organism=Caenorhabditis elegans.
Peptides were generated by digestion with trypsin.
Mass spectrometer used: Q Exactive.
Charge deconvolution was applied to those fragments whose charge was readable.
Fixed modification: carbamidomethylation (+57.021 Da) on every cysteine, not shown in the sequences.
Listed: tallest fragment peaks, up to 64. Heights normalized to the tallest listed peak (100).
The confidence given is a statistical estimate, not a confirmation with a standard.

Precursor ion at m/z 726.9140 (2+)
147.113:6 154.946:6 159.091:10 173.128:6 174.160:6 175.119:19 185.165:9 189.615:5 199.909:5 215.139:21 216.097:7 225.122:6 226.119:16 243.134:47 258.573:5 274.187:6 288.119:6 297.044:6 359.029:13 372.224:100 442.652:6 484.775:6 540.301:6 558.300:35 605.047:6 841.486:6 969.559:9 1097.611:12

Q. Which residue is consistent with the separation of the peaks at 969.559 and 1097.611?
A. The gap is 128.052, which matches glutamine (Q), residue mass 128.059.

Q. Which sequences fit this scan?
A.
1. LEIQQAVIWPQK	secure

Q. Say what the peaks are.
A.
y1 147.113
y3 372.224
y4 558.300
y7 841.486
y8 969.559
y9 1097.611
b2 243.134
b2-H2O 225.122
a2 215.139
internal PQ 226.119
imm W 159.091

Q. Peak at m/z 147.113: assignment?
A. The identity of the m/z 147.113 peak is y1: the last residue (K), charge 1+.

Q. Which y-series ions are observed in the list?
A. y1, y3, y4, y7, y8 and y9.

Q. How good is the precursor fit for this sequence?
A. Calc. m/z 726.9141, error -0.1 ppm.

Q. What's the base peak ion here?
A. The ion y3 accounts for m/z 372.224: the last 3 residues (PQK), charge 1+.